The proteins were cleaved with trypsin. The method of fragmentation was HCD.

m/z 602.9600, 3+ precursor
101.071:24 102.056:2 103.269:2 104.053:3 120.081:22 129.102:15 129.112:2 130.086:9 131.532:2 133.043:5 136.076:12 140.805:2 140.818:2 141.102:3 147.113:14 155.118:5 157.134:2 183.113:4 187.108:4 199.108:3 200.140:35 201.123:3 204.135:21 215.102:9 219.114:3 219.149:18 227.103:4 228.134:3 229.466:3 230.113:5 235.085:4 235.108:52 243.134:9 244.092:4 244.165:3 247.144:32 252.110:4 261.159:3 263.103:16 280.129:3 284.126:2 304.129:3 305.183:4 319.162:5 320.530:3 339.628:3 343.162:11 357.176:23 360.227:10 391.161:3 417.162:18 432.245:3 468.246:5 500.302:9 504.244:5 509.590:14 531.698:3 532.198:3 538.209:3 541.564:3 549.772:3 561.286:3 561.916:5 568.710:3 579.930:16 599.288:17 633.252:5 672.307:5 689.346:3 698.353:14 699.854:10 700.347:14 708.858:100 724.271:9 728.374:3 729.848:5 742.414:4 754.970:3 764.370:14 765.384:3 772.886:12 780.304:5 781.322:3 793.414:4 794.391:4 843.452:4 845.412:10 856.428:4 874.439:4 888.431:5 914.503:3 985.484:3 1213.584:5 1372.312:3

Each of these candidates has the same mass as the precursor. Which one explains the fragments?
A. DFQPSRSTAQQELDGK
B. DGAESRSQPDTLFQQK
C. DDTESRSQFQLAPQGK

Best fit: A
Matched b and y ions per candidate: 10 for A, 2 for B and 2 for C.

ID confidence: 99%
Fragment annotation: 708.858 is y13²⁺, 235.108 is a2, 101.071 is imm Q, 120.081 is imm F, 204.135 is y2, 263.103 is b2, 129.102 is y1-H2O, 700.347 is y13-NH3²⁺, 147.113 is y1, 764.370 is y14-NH3²⁺, 772.886 is y14²⁺, 699.854 is y13-H2O²⁺, 130.086 is y1-NH3, 243.134 is EL internal, 319.162 is y3, 187.108 is y2-NH3, 561.286 is y5, 689.346 is y6, 391.161 is b3, 432.245 is y4, 129.112 is imm R, 102.056 is imm E